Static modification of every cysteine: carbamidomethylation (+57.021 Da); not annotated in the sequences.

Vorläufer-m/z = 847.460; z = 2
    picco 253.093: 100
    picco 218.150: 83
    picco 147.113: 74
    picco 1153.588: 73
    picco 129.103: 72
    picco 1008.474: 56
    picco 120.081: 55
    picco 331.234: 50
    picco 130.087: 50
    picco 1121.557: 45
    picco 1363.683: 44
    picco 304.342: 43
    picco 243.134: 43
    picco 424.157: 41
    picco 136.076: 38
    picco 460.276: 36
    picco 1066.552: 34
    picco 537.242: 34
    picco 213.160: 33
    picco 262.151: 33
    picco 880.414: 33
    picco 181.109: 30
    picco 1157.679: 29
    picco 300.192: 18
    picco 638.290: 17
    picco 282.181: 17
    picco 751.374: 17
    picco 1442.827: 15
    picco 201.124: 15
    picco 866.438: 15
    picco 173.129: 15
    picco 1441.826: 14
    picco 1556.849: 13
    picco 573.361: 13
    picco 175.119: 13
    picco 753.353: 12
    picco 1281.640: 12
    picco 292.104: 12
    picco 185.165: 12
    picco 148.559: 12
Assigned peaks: y1 = 147.113; y2 = 218.150; y3 = 331.234; y4 = 460.276; y5 = 573.361; y10 = 1157.679; y13 = 1441.826; y14 = 1556.849; b2 = 253.093; b4 = 424.157; b5 = 537.242; b6 = 638.290; b7 = 751.374; b8 = 880.414; b9 = 1008.474; b10 = 1121.557; b12 = 1363.683; y1-H2O = 129.103; y1-NH3 = 130.087; y2-NH3 = 201.124; b3-H2O = 292.104; internal LE = 243.134; y13 M+1 = 1442.827
Leading candidate: HDGNLTLEQIIEIAK, high
Mods: none; Calculated mass: 1692.9046 Da; Matched intensity: 66%; Cleavages seen: 13 of 14

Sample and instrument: Peptides were produced with trypsin as the protease. Instrument for these spectra: Q Exactive.